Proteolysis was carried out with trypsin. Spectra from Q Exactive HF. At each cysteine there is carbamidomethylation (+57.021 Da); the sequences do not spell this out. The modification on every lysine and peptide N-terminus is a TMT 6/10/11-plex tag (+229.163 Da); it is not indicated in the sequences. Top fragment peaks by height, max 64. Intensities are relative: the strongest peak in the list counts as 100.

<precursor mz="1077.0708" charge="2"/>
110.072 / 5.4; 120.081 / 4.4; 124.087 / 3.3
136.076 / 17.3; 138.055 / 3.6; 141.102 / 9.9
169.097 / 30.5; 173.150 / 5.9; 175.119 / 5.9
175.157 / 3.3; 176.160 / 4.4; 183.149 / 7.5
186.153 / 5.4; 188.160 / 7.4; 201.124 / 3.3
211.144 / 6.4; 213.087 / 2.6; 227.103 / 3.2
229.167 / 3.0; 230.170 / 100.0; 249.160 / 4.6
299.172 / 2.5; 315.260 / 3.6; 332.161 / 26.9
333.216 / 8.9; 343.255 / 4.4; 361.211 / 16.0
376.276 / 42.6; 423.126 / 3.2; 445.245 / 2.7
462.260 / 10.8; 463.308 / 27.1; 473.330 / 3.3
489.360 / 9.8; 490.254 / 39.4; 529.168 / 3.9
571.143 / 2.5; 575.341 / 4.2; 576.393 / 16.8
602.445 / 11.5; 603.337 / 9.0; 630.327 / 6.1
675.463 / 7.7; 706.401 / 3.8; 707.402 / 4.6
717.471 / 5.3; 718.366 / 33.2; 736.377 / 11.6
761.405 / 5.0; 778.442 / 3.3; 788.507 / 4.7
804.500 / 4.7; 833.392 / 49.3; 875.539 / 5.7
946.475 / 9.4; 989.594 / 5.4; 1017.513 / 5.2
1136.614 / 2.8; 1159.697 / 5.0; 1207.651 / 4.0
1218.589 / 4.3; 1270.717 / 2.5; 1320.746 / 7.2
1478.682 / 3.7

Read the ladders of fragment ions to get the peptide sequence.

A precursor at m/z 1077.0708 with charge 2+ means a neutral mass of 2152.127 Da.

y fragments, read from the C-terminus, starting with one water and one proton (19.018):
y1 376.276: +357.258 = K(+229.16)
y2 463.308: +87.032 = S
y3 576.393: +113.085 = L/I
y4 675.463: +99.070 = V
y5 804.500: +129.037 = E
y? 1136.614: +332.114 = an unread stretch
y? 1207.651: +71.037 = A
y? 1320.746: +113.095 = L/I
How far from the last y ion to MH+? 832.39 = an unread stretch

The b series is read from the N-terminus and starts from a proton (1.007):
b1 361.211: +360.204 = M with the terminal +229.16
b2 490.254: +129.043 = E
b3 603.337: +113.083 = L/I
b4 718.366: +115.029 = D
b5 833.392: +115.026 = D
b6 946.475: +113.083 = L/I
b7 1017.513: +71.038 = A
b9 1218.589: +201.076 = a gap that fits N + S (order open)
b11 1478.682: +260.093 = a gap that fits E + M (order open)

The complement of y 804.500 lies 131.05 from b 1218.589: M

Result: MELDDLA{201.076}MEVLSK, incomplete where a mass is shown. Read L as L or I.

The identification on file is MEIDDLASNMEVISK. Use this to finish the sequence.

201.076: SN, 201.075 by calculation
Its calculated mass is 2152.116 Da, and the precursor gives 2152.127.

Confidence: high, 99%
Annotated peaks:
376.276  y1
463.308  y2
576.393  y3
675.463  y4
804.500  y5
1136.614  y8
1207.651  y9
1320.746  y10
361.211  b1
490.254  b2
603.337  b3
718.366  b4
833.392  b5
946.475  b6
1017.513  b7
1218.589  b9
1478.682  b11
333.216  a1
462.260  a2
575.341  a3
201.124  int(IS)
230.170  tag ion